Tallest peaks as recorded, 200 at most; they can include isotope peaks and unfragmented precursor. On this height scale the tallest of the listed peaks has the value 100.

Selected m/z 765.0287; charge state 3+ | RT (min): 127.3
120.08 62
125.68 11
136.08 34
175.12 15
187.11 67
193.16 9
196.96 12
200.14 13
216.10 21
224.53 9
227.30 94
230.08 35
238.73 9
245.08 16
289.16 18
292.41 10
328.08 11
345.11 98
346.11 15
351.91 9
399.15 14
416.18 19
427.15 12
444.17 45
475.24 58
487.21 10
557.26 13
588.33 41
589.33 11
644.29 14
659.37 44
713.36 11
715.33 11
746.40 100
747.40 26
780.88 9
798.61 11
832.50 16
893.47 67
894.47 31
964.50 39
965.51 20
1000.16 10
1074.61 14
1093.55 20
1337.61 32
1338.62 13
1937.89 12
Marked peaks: 175.12 [y1], 289.16 [y2], 475.24 [y3], 588.33 [y4], 659.37 [y5], 746.40 [y6], 893.47 [y7], 964.50 [y8], 1093.55 [y9], 1337.61 [y11], 230.08 [b2], 345.11 [b3], 444.17 [b4], 557.26 [b5], 715.33 [b7], 780.88 [y13-H2O^2], 328.08 [b3-NH3], 427.15 [b4-NH3], 416.18 [a4], 216.10 [int SQ], 245.08 [int DE], 487.21 [int LDEE], 120.08 [Imm-F], 346.11 [b3 isotope], 589.33 [y4 isotope], 747.40 [y6 isotope], 894.47 [y7 isotope], 965.51 [y8 isotope], 1338.62 [y11 isotope]
Potential peptides:
- DNDVIASQLDEEAFSALWNR (confidence 99%)
Formula: C99H149N27O36
Explained intensity: 71%
Precursor neutral mass: 2292.064 Da
Stretches of unproven order: D1-N2, A6-S7, Q8-L9, D10-E11

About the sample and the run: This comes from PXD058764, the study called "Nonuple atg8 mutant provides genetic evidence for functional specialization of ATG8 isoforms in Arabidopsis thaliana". The sample was prepared from Arabidopsis thaliana. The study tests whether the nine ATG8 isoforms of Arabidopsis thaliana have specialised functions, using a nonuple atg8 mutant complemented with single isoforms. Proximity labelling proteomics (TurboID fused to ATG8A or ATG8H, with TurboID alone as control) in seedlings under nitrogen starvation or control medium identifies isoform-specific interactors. Sample conditions: strain: Col-0; material: seedlings, 7-day-old; extract: streptavidin pull-down of biotinylated proteins, on-bead trypsin digest. Proteins were proteolysed with trypsin. These are HCD spectra acquired on Orbitrap Exploris 480.